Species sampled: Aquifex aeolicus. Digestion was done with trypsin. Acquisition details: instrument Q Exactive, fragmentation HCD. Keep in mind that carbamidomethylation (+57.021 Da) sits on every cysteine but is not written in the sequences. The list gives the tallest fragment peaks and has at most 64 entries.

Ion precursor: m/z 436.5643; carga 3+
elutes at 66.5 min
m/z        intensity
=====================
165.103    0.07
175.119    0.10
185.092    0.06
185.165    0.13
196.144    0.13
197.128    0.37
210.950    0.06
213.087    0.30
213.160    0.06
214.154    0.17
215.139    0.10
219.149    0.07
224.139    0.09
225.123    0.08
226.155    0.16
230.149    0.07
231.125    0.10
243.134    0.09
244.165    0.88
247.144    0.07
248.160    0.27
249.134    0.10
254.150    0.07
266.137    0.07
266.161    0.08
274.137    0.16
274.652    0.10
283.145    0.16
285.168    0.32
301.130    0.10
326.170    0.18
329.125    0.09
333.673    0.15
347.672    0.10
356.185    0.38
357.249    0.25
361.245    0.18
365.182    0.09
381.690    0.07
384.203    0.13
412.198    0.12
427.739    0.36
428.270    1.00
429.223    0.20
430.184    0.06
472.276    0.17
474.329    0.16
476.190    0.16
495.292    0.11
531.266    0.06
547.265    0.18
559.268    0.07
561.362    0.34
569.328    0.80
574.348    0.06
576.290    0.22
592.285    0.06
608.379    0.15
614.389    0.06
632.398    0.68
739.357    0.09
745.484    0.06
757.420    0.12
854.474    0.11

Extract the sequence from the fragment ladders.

The 3+ precursor at m/z 436.5643 corresponds to a neutral mass of 1306.671 Da.

y series, C-terminal end first, starting from the mass of water plus a proton (19.018):
y2 244.165: +225.147 = a gap (could be K + P, in either order)
y3 357.249: +113.084 = L/I
y4 472.276: +115.027 = D
y5 569.328: +97.052 = P
What remains between the final y ion and the whole peptide (MH+)? 738.35 = a gap (residues unknown)

b ladder, read from the N-terminal end, beginning with a proton (1.007):
b2 266.161: +265.154 = a gap (could be H + K, in either order)
b3 429.223: +163.062 = Y
b4 576.290: +147.067 = F
b5 739.357: +163.067 = Y

These steps get as far as [265.154 Da]YFYPDL[225.147 Da], leaving the gaps open. L = Leu or Ile.

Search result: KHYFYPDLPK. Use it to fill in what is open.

Gap 265.154 -> KH (265.154)
Gap 225.147 -> PK (225.148)
Whole peptide: calculated 1306.671 Da, measured 1306.671.

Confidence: 99%
Assignments: 244.17 = y2 | 357.25 = y3 | 472.28 = y4 | 569.33 = y5 | 285.17 = y5++ | 266.16 = b2 | 429.22 = b3 | 576.29 = b4 | 739.36 = b5 | 226.16 = y2-H2O | 249.13 = b2-NH3 | 412.20 = b3-NH3 | 559.27 = b4-NH3 | 326.17 = internal-PDL